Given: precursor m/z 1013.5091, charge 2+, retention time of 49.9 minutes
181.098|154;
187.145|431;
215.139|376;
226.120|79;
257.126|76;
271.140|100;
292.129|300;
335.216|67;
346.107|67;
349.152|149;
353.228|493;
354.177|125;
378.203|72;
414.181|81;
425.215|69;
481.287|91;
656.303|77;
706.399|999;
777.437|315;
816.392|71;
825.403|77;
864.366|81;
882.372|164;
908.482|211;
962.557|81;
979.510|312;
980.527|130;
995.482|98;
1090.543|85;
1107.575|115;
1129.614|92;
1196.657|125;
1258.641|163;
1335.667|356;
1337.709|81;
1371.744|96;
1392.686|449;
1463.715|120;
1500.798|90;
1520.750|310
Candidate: TIYQGAGPMQAMAPQGAPTK[Label:13C(6)15N(2)]
Chance of being right: 99%
Modified residues: a heavy SILAC label on K20; Chemical formula: C81[13C]6H140N22[15N]2O27S2; Calculated monoisotopic mass: 2024.9903 Da; Mass error: +6.6 ppm; Matched intensity: 76%; Backbone bonds with an ion: 13 of 19; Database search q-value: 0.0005; Organism: Homo sapiens; Observed mass: 2025.004 Da; Order taken from the database: T1-I2, P8-M9, P14-Q15, G16-A17, P18-K20
What each peak is: 187.145 a(2) | 215.139 b(2) | 226.120 int(PQ) | 257.126 int(QGA) | 292.129 int(YQ) | 335.216 y(3)-H2O | 349.152 int(YQG) | 353.228 y(3) | 354.177 int(APQG) | 378.203 b(3) | 414.181 int(GPMQ) | 481.287 y(5) | 706.399 y(7) | 777.437 y(8) | 816.392 y(17)-NH3++ | 908.482 y(9) | 979.510 y(10) | 1090.543 y(11)-NH3 | 1107.575 y(11) | 1335.667 y(13) | 1392.686 y(14) | 1463.715 y(15) | 1520.750 y(16)

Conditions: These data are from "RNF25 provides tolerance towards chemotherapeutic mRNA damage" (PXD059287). Sample from Homo sapiens. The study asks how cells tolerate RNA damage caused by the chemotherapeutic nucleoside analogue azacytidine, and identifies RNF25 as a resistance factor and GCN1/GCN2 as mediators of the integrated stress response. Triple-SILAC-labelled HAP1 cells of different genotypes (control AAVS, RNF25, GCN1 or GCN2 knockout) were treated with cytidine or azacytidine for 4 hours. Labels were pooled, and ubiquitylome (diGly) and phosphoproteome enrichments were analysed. Sample conditions: strain: HAP1; material: cells; dose: 5 µM; time: 4 hours; extract: diGly (ubiquitin remnant) peptide enrichment. The proteins had been digested by trypsin. Instrument and fragmentation method: Q Exactive Plus, HCD.